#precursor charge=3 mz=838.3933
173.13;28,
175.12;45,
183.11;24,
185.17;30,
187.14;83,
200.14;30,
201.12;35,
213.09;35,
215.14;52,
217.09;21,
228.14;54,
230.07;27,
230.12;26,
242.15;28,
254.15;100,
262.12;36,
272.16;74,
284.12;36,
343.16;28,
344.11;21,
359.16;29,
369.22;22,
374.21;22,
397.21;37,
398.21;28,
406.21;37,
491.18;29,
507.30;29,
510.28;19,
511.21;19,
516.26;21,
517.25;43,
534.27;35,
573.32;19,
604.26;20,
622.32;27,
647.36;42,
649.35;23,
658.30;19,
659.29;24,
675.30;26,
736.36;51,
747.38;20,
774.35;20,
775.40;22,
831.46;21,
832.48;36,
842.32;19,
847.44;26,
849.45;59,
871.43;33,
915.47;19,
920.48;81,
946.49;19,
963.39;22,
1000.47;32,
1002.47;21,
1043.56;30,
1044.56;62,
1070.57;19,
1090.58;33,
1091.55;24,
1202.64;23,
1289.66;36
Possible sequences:
1. FNSNSHSSTFDAGAGIALNDNFVK (90%)
Chemical formula: C109H161N31O38
Calculated mass: 2512.1619 Da
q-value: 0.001
Precursor neutral mass: 2512.158 Da
Peptide ends: one end was not made by the enzyme
Order taken from the database: F1-N2, S3-A14, G15-I16, N21-K24
Peak identities:
173.13;28 <n/a>,
175.12;45 <n/a>,
183.11;24 <n/a>,
185.17;30 <n/a>,
187.14;83 <n/a>,
200.14;30 <n/a>,
201.12;35 <n/a>,
213.09;35 <n/a>,
215.14;52 <n/a>,
217.09;21 <n/a>,
228.14;54 <n/a>,
230.07;27 <n/a>,
230.12;26 <n/a>,
242.15;28 <n/a>,
254.15;100 <y(4)++>,
262.12;36 <b(2)>,
272.16;74 <n/a>,
284.12;36 <n/a>,
343.16;28 <n/a>,
344.11;21 <n/a>,
359.16;29 <n/a>,
369.22;22 <n/a>,
374.21;22 <n/a>,
397.21;37 <n/a>,
398.21;28 <n/a>,
406.21;37 <n/a>,
491.18;29 <n/a>,
507.30;29 <y(4)>,
510.28;19 <n/a>,
511.21;19 <n/a>,
516.26;21 <n/a>,
517.25;43 <n/a>,
534.27;35 <n/a>,
573.32;19 <n/a>,
604.26;20 <n/a>,
622.32;27 <y(5)>,
647.36;42 <n/a>,
649.35;23 <n/a>,
658.30;19 <n/a>,
659.29;24 <n/a>,
675.30;26 <n/a>,
736.36;51 <y(6)>,
747.38;20 <n/a>,
774.35;20 <n/a>,
775.40;22 <n/a>,
831.46;21 <n/a>,
832.48;36 <n/a>,
842.32;19 <n/a>,
847.44;26 <n/a>,
849.45;59 <y(7)>,
871.43;33 <n/a>,
915.47;19 <n/a>,
920.48;81 <y(8)>,
946.49;19 <n/a>,
963.39;22 <n/a>,
1000.47;32 <n/a>,
1002.47;21 <n/a>,
1043.56;30 <n/a>,
1044.56;62 <n/a>,
1070.57;19 <n/a>,
1090.58;33 <y(10)>,
1091.55;24 <n/a>,
1202.64;23 <n/a>,
1289.66;36 <n/a>

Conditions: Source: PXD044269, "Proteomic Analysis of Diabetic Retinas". The sample analysed here came from Mus musculus. Sample conditions: strain: C57BL/6J; material: retina; extract: global proteome (no glycan enrichment). Protease: trypsin. Recorded with HCD fragmentation (instrument: LTQ Orbitrap Velos).